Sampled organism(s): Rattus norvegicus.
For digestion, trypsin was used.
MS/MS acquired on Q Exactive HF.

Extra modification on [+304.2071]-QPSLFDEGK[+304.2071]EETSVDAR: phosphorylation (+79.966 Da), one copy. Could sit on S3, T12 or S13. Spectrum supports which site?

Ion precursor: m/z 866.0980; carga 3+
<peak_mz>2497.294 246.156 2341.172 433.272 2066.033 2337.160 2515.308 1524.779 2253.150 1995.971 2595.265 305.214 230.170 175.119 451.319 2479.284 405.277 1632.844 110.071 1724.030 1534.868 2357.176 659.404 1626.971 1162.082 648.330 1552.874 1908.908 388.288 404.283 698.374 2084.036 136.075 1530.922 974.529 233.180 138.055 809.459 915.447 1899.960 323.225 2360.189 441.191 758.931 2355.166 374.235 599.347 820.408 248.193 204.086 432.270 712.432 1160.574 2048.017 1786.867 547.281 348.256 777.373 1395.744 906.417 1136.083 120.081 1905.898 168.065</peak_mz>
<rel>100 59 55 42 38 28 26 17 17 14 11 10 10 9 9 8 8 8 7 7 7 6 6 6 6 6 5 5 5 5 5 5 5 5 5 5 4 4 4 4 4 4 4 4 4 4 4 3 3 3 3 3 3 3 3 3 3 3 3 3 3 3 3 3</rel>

The ions y6 at 648.330, y10 2+ at 698.374 and y11 at 1524.779 fit S3 and not T12. Judged by y6 at 648.330, y10 2+ at 698.374 and y11 at 1524.779, the fit is to S3 and not to S13. Modified at S3: [+304.2071]-QPS[+79.9663]LFDEGK[+304.2071]EETSVDAR.

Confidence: 0.99
Identified fragments: 120.08 imm F; 175.12 y1; 246.16 y2; 305.21 cleaved tag; 405.28 a1; 433.27 b1; 547.28 y5; 599.35 b3-H3PO4; 648.33 y6; 698.37 y10 2+; 712.43 b4-H3PO4; 777.37 y7; 820.41 y12 2+; 906.42 y8; 974.53 b6-H3PO4; 1395.74 y10; 1524.78 y11; 1786.87 y13; 1899.96 y14; 2066.03 y16-H3PO4; 2253.15 b15-H3PO4